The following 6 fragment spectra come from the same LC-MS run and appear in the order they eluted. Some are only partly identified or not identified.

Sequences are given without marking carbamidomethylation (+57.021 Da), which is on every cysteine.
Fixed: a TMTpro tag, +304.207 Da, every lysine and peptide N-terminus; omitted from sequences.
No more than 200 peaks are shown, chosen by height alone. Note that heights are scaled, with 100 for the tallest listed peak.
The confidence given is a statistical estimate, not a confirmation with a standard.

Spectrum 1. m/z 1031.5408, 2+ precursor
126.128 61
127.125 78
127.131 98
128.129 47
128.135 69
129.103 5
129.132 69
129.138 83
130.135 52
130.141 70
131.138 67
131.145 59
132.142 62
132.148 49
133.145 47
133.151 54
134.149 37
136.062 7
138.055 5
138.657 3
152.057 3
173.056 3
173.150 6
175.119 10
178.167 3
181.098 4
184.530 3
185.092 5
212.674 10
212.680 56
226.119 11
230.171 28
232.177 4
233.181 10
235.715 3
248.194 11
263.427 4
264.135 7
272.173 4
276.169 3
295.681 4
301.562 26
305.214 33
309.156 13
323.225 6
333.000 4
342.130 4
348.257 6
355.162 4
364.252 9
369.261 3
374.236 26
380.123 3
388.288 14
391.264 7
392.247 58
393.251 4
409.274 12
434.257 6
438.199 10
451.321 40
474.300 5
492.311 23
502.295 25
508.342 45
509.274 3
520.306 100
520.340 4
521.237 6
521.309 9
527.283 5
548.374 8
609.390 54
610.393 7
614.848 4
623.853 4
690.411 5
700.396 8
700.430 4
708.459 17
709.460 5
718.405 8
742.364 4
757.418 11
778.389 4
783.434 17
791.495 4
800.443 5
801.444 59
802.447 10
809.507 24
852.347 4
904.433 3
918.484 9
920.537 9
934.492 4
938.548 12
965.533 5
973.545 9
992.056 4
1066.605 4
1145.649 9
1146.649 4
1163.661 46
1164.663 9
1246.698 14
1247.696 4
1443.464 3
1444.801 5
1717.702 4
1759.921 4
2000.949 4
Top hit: SQPTT[Phospho]PQETVTGK
Match probability: 99%
PTMs: phosphorylation on T5
Chemical formula: C73[13C]14H147N18[15N]4O32P
Monoisotopic mass: 2061.0640 Da
Error: +1.5 ppm
Protein: Protein piccolo (Pclo, Q9QYX7)
Organism: Mus musculus
Fragment annotation: 520.306 b2+, 127.131 reporter, 129.138 reporter, 127.125 reporter, 130.141 reporter, 128.135 reporter, 129.132 reporter, 131.138 reporter, 132.142 reporter, 126.128 reporter, 131.145 reporter, 801.444 b5-H3PO4+, 392.247 b1+, 609.390 y3+, 133.151 reporter, 130.135 reporter, 132.148 reporter, 128.129 reporter, 133.145 reporter, 1163.661 y8+, 508.342 y2+, 451.321 y1+, 134.149 reporter, 305.214 whole tag, 502.295 b2-H2O+, 809.507 y5+, 492.311 a2+, 708.459 y4+, 1246.698 y9-H3PO4+, 938.548 y6+, 226.119 internal QP, 802.447 b5-H3PO4+ M+1, 1164.663 y8+ M+1, 521.309 b2+ M+1, 1145.649 y8-H2O+, 920.537 y6-H2O+, 364.252 a1+, 700.396 b4-H2O+, 718.405 b4+, 610.393 y3+ M+1, 1444.801 y11-H3PO4+, 709.460 y4+ M+1, 690.411 a4+, 355.162 internal PQE, 1146.649 y8-H2O+ M+1, 623.853 y9-H3PO4++, 1247.696 y9-H3PO4+ M+1, 1066.605 y7+, 791.495 y5-H2O+, 393.251 b1+ M+1, 380.123 internal PTT[Phospho]

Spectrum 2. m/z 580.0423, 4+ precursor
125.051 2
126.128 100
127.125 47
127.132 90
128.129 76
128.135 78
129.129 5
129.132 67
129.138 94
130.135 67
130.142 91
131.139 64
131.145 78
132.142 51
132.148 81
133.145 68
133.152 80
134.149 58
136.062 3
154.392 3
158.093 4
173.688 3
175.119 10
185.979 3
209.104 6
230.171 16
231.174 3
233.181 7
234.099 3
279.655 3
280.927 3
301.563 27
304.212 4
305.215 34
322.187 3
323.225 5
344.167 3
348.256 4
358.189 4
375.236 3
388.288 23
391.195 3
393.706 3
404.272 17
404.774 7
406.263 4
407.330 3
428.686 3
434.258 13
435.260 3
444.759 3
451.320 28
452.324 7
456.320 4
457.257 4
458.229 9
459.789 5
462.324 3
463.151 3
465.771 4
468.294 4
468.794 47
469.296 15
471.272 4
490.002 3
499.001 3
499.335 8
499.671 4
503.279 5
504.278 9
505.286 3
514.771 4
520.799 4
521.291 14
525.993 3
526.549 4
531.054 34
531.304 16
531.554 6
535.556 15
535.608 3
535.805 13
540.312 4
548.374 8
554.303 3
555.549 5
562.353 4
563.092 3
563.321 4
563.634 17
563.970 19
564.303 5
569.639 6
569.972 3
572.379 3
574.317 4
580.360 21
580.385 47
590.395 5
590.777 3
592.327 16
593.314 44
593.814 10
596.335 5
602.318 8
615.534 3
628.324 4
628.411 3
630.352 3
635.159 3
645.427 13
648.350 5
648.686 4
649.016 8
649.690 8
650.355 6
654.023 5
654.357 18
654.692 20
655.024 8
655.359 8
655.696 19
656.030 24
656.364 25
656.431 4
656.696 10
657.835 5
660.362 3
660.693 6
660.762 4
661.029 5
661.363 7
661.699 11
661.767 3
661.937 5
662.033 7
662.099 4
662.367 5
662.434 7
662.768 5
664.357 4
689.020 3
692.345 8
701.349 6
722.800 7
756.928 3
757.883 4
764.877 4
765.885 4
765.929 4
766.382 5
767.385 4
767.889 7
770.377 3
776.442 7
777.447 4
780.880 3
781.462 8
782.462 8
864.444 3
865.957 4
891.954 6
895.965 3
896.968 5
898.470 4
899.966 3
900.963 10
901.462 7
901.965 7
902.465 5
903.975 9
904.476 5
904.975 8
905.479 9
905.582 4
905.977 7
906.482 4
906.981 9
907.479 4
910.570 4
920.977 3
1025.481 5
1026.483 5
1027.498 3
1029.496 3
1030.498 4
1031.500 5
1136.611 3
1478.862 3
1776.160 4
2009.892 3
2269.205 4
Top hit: ESALS[Phospho]RAS[Phospho]DESLRK
Match probability: 85%
Other candidates: ESALS[Phospho]RASDES[Phospho]LRK (confidence 10%)
Same sequence; the site is what is uncertain.
PTMs: phosphorylation on S5 and phosphorylation on S8
Chemical formula: C78[13C]14H161N23[15N]4O37P2
Monoisotopic mass: 2316.1373 Da
Error: +1.2 ppm
Protein: Sodium-dependent phosphate transporter 2 (Slc20a2, Q80UP8)
Organism: Mus musculus
Fragment annotation for the leading candidate: 126.128 reporter, 129.138 reporter, 130.142 reporter, 127.132 reporter, 132.148 reporter, 133.152 reporter, 131.145 reporter, 128.135 reporter, 128.129 reporter, 133.145 reporter, 130.135 reporter, 129.132 reporter, 131.139 reporter, 134.149 reporter, 132.142 reporter, 127.125 reporter, 468.794 y5++, 305.215 whole tag, 451.320 y1+, 404.272 y4++, 592.327 b3+, 469.296 y5++ M+1, 521.291 b2+, 434.258 b1+, 404.774 y4++ M+1, 452.324 y1+ M+1, 590.395 y2-NH3+, 596.335 y8-H3PO4++, 555.549 parent-H3PO4++++, 129.129 reporter, 459.789 y5-H2O++, 503.279 b2-H2O+, 574.317 b3-H2O+, 304.212 y2++, 406.263 a1+, 757.883 y10-H3PO4++, 465.771 b6-H3PO4++, 435.260 b1+ M+1

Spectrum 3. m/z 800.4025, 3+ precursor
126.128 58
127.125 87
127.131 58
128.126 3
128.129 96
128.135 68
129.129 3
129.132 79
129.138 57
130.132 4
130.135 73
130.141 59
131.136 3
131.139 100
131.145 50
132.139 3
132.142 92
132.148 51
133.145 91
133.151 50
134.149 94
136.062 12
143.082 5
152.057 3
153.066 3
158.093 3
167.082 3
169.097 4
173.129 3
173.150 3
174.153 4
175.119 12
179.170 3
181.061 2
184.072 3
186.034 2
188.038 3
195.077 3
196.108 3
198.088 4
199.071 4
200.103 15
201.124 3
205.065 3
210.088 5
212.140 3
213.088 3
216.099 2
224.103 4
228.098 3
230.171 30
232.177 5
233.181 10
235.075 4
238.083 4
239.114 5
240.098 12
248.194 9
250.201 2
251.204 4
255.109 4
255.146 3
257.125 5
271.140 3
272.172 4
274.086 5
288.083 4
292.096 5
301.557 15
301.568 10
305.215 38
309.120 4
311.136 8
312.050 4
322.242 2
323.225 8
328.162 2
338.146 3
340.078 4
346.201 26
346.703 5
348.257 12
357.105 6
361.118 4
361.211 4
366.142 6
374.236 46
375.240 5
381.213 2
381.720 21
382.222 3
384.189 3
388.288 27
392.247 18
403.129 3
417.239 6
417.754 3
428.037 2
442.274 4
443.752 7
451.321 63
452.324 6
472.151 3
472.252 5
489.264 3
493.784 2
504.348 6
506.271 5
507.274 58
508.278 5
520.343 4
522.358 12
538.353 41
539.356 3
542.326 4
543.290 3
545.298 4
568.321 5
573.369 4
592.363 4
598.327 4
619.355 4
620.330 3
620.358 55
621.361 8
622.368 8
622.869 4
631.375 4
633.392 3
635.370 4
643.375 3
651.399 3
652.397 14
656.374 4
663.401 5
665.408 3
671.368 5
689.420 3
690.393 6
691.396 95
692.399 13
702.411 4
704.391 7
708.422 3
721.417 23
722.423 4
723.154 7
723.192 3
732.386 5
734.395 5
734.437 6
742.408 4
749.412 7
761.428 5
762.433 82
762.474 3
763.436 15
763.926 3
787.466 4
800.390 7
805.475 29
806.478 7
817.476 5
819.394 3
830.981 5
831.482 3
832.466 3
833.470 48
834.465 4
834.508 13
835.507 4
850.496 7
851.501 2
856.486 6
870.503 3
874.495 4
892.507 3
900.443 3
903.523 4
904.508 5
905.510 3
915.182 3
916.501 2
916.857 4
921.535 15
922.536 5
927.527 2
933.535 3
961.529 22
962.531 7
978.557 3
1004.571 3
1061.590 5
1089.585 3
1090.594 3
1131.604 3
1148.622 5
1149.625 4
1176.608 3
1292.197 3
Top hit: SDIAAAQQSGM[Oxidation]SLS[Phospho]NSK
Match probability: 99%
PTMs: oxidation on M11 and phosphorylation on S14
Chemical formula: C83[13C]14H166N23[15N]4O38PS
Monoisotopic mass: 2398.1697 Da
Error: +6.7 ppm
Protein: Septin 8 (Septin8, B1AQZ0)
Organism: Mus musculus
Fragment annotation: 131.139 reporter, 128.129 reporter, 691.396 b4+, 134.149 reporter, 132.142 reporter, 133.145 reporter, 127.125 reporter, 762.433 b5+, 129.132 reporter, 130.135 reporter, 128.135 reporter, 451.321 y1+, 130.141 reporter, 507.274 b2+, 127.131 reporter, 126.128 reporter, 129.138 reporter, 620.358 b3+, 132.148 reporter, 133.151 reporter, 131.145 reporter, 833.470 b6+, 538.353 y2+, 305.215 whole tag, 805.475 a6+, 721.417 y4-H3PO4+, 961.529 b7+, 392.247 b1+, 763.436 b5+ M+1, 921.535 y6-H3PO4+, 200.103 internal AQ, 652.397 y3+, 692.399 b4+ M+1, 834.508 y5-H3PO4+, 621.361 b3+ M+1, 806.478 a6+ M+1, 962.531 b7+ M+1, 734.437 a5+, 452.324 y1+ M+1, 257.125 internal QQ, 508.278 b2+ M+1, 143.082 internal AA, 1061.590 a8+, 922.536 y6-H3PO4+ M+1, 292.096 internal SGM[Oxidation], 274.086 internal SGM[Oxidation]-H2O, 663.401 a4+, 592.363 a3+, 635.370 y3-NH3+, 520.343 y2-H2O+, 835.507 y5-H3PO4+ M+1, 198.088 internal QS-H2O, 130.132 reporter, 722.423 y4-H3PO4+ M+1, 235.075 internal M[Oxidation]S, 361.211 y4-H3PO4++, 173.129 internal SL-CO, 271.140 internal AAQ, 128.126 reporter, 539.356 y2+ M+1, 1090.594 b8+ M+1, 132.139 reporter, 417.754 y5-H3PO4++, 489.264 b2-H2O+, 131.136 reporter, 205.065 internal GM[Oxidation], 819.394 y4+, 201.124 internal SL, 933.535 a7+, 1089.585 b8+, 129.129 reporter, 328.162 internal AQQ, 216.099 internal QS

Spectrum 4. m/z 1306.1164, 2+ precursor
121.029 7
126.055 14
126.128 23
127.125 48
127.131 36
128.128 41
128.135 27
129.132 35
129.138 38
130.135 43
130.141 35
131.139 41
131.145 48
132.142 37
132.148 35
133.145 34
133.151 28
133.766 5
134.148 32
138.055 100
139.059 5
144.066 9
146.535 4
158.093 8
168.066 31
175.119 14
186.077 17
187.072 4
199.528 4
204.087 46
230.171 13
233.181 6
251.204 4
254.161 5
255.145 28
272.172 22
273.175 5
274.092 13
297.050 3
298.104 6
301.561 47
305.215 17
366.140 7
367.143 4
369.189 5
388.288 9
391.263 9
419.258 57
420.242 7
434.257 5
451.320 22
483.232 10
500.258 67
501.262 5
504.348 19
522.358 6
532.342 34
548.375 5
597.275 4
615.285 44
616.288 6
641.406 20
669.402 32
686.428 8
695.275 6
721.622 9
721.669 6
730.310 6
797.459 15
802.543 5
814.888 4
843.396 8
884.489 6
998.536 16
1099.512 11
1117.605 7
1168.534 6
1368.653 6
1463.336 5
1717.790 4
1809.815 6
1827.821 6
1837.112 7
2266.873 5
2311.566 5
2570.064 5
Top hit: NLHQSNFSLS[Phospho]GAQIDDNNPR
Match probability: 90%
Other candidates: NLHQSNFS[Phospho]LSGAQIDDNNPR (confidence 10%)
Same sequence; the site is what is uncertain.
PTMs: phosphorylation on S10
Chemical formula: C100[13C]7H169N32[15N]2O40P
Monoisotopic mass: 2610.2148 Da
Error: +1.3 ppm
Protein: Dihydropyrimidinase-related protein 1 (Crmp1, P97427)
Organism: Mus musculus
Fragment annotation for the leading candidate: 500.258 y4+, 419.258 b1+, 127.125 reporter, 131.145 reporter, 615.285 y5+, 130.135 reporter, 128.128 reporter, 131.139 reporter, 129.138 reporter, 132.142 reporter, 127.131 reporter, 130.141 reporter, 129.132 reporter, 132.148 reporter, 532.342 b2+, 133.145 reporter, 134.148 reporter, 669.402 b3+, 255.145 y2-NH3+, 133.151 reporter, 128.135 reporter, 126.128 reporter, 272.172 y2+, 641.406 a3+, 504.348 a2+, 305.215 whole tag, 998.536 b6+, 797.459 b4+, 175.119 y1+, 1099.512 y10+, 483.232 y4-NH3+, 391.263 a1+, 843.396 y7+, 158.093 y1-NH3+, 730.310 y6+, 616.288 y5+ M+1, 884.489 b5+, 1168.534 y11-H3PO4+, 1368.653 y13-H3PO4+, 501.262 y4+ M+1, 254.161 y2-H2O+, 273.175 y2+ M+1, 369.189 y3-NH3+, 597.275 y5-H2O+

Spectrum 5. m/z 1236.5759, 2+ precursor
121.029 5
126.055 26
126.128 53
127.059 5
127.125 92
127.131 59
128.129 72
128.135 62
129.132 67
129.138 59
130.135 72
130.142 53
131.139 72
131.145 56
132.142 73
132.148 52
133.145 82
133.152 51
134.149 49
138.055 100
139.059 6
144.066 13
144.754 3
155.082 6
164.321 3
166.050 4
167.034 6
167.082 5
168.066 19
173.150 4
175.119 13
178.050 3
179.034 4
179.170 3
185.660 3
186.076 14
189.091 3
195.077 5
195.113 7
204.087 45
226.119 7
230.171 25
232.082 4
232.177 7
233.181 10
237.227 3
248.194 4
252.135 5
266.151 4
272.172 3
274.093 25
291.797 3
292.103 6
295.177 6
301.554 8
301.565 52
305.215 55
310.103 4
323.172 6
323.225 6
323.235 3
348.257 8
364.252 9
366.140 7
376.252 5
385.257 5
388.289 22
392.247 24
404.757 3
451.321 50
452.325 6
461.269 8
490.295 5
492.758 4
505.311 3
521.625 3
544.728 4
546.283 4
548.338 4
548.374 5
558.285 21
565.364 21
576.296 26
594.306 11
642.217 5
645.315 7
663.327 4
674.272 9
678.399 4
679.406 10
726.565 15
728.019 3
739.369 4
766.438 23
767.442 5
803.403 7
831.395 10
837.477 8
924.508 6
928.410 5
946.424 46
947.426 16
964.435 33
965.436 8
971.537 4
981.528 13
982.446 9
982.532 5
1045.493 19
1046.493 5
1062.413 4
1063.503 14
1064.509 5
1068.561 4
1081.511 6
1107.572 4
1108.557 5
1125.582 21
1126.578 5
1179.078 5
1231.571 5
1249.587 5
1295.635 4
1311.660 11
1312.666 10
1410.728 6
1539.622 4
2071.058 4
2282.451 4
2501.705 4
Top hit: SS[Phospho]DSWDVWGSGSASNNK
Match probability: 55%
Other candidates: SSDS[Phospho]WDVWGSGSASNNK (confidence 45%)
Same sequence; the site is what is uncertain.
Protein: ADP-ribosylation factor GTPase-activating protein 1 (Arfgap1, Q9EPJ9)
Organism: Mus musculus
Fragment annotation for the leading candidate: 127.125 reporter, 133.145 reporter, 132.142 reporter, 128.129 reporter, 130.135 reporter, 131.139 reporter, 129.132 reporter, 128.135 reporter, 127.131 reporter, 129.138 reporter, 131.145 reporter, 305.215 whole tag, 126.128 reporter, 130.142 reporter, 132.148 reporter, 133.152 reporter, 451.321 y1+, 134.149 reporter, 964.435 b6-H3PO4+, 576.296 b3-H3PO4+, 392.247 b1+, 766.438 y4+, 565.364 y2+, 1125.582 y9+, 1063.503 b7-H3PO4+, 981.528 y7+, 1311.660 y10+, 1312.666 y10+ M+1, 679.406 y3+, 364.252 a1+, 674.272 b3+, 837.477 y5+, 965.436 b6-H3PO4+ M+1, 461.269 b2-H3PO4+, 1410.728 y11+, 452.325 y1+ M+1, 924.508 y6+, 767.442 y4+ M+1, 1126.578 y9+ M+1, 1108.557 y9-NH3+, 982.532 y7+ M+1, 1064.509 b7-H3PO4+ M+1, 1249.587 b8-H3PO4+, 1062.413 b6+, 1107.572 y9-H2O+, 1068.561 y8+, 548.338 y2-NH3+, 663.327 b4-H3PO4+

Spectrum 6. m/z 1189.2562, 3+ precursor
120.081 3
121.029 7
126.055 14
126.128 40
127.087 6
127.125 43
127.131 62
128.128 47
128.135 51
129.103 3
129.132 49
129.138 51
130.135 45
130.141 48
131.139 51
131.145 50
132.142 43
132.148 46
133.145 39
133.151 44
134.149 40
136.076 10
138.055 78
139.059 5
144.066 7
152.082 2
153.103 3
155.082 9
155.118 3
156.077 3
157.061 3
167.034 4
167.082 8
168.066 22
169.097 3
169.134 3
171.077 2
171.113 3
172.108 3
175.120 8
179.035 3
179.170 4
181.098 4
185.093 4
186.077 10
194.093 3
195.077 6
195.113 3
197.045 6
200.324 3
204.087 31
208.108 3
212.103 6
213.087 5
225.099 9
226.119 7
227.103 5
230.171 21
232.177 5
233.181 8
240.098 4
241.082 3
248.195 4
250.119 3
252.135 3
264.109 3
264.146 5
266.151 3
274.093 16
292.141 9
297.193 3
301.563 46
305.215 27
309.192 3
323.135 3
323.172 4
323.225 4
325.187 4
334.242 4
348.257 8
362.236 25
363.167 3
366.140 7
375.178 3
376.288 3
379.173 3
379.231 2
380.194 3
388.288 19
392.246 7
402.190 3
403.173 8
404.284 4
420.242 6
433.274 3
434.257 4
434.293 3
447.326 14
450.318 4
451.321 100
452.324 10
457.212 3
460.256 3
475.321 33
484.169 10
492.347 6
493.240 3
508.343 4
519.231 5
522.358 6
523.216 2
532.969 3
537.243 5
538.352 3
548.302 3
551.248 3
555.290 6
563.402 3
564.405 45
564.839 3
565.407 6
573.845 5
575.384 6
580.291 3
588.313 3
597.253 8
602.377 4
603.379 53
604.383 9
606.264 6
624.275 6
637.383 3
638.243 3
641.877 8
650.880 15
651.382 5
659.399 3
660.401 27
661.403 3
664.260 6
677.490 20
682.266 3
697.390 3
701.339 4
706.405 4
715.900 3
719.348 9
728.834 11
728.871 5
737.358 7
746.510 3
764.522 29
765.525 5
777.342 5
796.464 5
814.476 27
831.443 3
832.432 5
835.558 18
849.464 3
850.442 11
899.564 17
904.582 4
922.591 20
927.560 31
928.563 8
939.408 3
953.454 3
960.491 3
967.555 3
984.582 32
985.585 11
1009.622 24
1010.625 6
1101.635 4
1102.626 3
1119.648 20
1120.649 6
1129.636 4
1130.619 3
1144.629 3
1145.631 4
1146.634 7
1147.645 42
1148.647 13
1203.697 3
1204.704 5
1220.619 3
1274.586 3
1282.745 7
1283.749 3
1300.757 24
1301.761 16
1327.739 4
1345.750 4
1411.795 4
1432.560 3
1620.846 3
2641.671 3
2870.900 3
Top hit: GLQGPGLGYPTS[Phospho]S[Phospho]TEDLQPGHSSASLIK
Match probability: 45%
Other candidates: GLQGPGLGYPTSS[Phospho]T[Phospho]EDLQPGHSSASLIK (confidence 25%); GLQGPGLGYPTS[Phospho]ST[Phospho]EDLQPGHSSASLIK (confidence 15%)
Same sequence; the site is what is uncertain.
Fragment annotation for the leading candidate: 451.321 y1+, 127.131 reporter, 603.379 b3+, 128.135 reporter, 131.139 reporter, 129.138 reporter, 131.145 reporter, 129.132 reporter, 130.141 reporter, 128.128 reporter, 132.148 reporter, 130.135 reporter, 564.405 y2+, 133.151 reporter, 132.142 reporter, 127.125 reporter, 1147.645 b9+, 126.128 reporter, 134.149 reporter, 133.145 reporter, 475.321 b2+, 984.582 b8+, 927.560 b7+, 764.522 y4+, 660.401 b4+, 305.215 whole tag, 814.476 b6+, 362.236 b1+, 1009.622 y7+, 1300.757 y10+, 677.490 y3+, 1119.648 a9+, 922.591 y6+, 835.558 y5+, 899.564 a7+, 1301.761 y10+ M+1, 650.880 y10++, 447.326 a2+, 1148.647 b9+ M+1, 985.585 b8+ M+1, 452.324 y1+ M+1, 136.076 imm. Y, 155.082 internal GP, 604.383 b3+ M+1, 225.099 internal HS, 292.141 internal PGH, 928.563 b7+ M+1, 641.877 y10-H2O++, 1282.745 y10-H2O+, 226.119 internal QP, 1120.649 a9+ M+1, 1010.625 y7+ M+1, 575.384 a3+, 127.087 internal GP-CO, 212.103 internal GPG, 565.407 y2+ M+1, 796.464 b6-H2O+, 537.243 internal PGHSSA, 765.525 y4+ M+1, 651.382 y10++ M+1, 573.845 y8++, 1129.636 b9-H2O+, 325.187 internal GPGL, 904.582 y6-H2O+, 1345.750 b11+, 1327.739 b11-H2O+, 1411.795 y11-NH3+, 334.242 a1+, 706.405 y11-NH3++, 1283.749 y10-H2O+ M+1, 379.173 internal PGHS, 564.839 y8-H2O++, 967.555 b8-NH3+, 746.510 y4-H2O+, 434.293 y1-NH3+, 1203.697 y9+, 171.113 internal GL, 1130.619 b9-NH3+, 661.403 b4+ M+1

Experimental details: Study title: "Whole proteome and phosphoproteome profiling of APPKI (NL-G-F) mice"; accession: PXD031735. The biological material was derived from Mus musculus. Conditions of this sample: material: brain. Protein digestion was performed with trypsin. Tandem mass spectra were obtained on Q Exactive HF by means of HCD fragmentation.